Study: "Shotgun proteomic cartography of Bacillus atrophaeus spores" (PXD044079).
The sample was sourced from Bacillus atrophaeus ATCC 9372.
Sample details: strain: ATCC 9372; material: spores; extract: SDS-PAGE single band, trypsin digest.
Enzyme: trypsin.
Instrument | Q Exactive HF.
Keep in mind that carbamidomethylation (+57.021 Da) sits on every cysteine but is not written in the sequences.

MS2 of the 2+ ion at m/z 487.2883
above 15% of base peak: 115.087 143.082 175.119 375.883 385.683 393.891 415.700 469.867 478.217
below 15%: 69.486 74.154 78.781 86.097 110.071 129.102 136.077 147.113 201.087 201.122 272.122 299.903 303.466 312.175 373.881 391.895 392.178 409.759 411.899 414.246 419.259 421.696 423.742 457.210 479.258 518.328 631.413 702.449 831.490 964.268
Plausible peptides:
1. AAEALVSGKK, 0.99
Theoretical neutral mass: 972.5604 Da; Precursor error: +1.7 ppm; Matched intensity: 23%; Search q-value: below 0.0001; Species: Bacillus atrophaeus; Neutral mass: 972.562 Da
Marked peaks: imm(L/I) = 86.097, a2 = 115.087, y1-H2O = 129.102, b2 = 143.082, y1 = 147.113, b3 = 272.122, y4 = 419.259, y5 = 518.328, y6 = 631.413, y7 = 702.449, y8 = 831.490